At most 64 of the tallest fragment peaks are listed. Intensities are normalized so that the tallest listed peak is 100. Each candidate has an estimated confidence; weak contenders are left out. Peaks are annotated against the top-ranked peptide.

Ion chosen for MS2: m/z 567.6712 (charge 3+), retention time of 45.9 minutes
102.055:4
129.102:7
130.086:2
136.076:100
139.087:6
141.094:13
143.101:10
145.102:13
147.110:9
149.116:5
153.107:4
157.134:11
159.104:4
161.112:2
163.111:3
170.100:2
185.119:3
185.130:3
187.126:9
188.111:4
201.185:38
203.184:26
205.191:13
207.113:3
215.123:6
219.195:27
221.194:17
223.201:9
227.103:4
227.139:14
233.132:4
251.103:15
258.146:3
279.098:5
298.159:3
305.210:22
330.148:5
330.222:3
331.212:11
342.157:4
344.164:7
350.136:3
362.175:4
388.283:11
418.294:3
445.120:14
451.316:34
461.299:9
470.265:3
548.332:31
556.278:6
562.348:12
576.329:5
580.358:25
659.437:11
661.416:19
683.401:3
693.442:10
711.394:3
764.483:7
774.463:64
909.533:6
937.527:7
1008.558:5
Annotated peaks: immonium Y 136.08, b4 774.46, y1 451.32, y2 580.36, tag ion 305.21, internal LK(+304.21)D 661.42, b2 227.14, y2-H2O 562.35, b3 659.44, y3 693.44, b5 937.53, y4 764.48, y5-H2O 909.53, b6 1008.56, immonium E 102.06, internal K(+304.21)DY 711.39, b3++ 330.22, internal DYA 350.14
Candidates, best first:
  (+42.01)-ALK(+304.21)DYAIEK(+304.21) 99%
Calculated mass: 1699.9970 Da; Share of listed intensity explained: 47%; Backbone bonds with an ion: 7 of 8; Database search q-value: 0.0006

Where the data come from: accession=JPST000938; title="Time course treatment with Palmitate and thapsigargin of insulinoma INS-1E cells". Sample origin: Rattus rattus. Conditions of this sample: material: INS-1E insulinoma cells; strain: INS-1E. Protease used: trypsin. MS/MS on LTQ Orbitrap Velos, fragmentation by HCD.